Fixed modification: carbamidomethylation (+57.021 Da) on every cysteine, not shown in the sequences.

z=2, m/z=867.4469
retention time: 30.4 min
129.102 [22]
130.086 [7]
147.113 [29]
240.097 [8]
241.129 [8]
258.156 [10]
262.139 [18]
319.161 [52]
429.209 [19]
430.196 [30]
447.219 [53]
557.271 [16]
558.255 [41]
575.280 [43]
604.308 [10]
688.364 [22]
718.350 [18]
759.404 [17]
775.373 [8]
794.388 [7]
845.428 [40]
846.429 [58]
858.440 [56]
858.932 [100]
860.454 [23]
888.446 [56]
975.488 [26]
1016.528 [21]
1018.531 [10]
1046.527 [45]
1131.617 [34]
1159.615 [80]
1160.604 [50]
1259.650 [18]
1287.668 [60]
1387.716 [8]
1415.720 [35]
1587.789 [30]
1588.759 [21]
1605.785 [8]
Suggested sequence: TRSTSANGISAIQQGDK - 0.99
Error: +5.1 ppm
Cleavages seen: 12 of 16
Protein match: Fanconi anemia group M protein (FANCM, Q8IYD8)
Species: Homo sapiens
Marked peaks:
129.102 [22] y1-H2O
130.086 [7] y1-NH3
147.113 [29] y1
240.097 [8] none
241.129 [8] b2-NH3
258.156 [10] b2
262.139 [18] y2
319.161 [52] y3
429.209 [19] b4-NH3
430.196 [30] y4-NH3
447.219 [53] y4
557.271 [16] y5-H2O
558.255 [41] y5-NH3
575.280 [43] y5
604.308 [10] b6
688.364 [22] y6
718.350 [18] b7
759.404 [17] y7
775.373 [8] b8
794.388 [7] b16++
845.428 [40] none
846.429 [58] y8
858.440 [56] p-H2O++
858.932 [100] p-NH3++
860.454 [23] none
888.446 [56] b9
975.488 [26] b10
1016.528 [21] y10
1018.531 [10] a11
1046.527 [45] b11
1131.617 [34] a12
1159.615 [80] b12
1160.604 [50] none
1259.650 [18] none
1287.668 [60] b13
1387.716 [8] none
1415.720 [35] b14
1587.789 [30] b16
1588.759 [21] none
1605.785 [8] none

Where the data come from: Sampled organism(s): Homo sapiens. enzyme=trypsin. Fragmentation was carried out by HCD.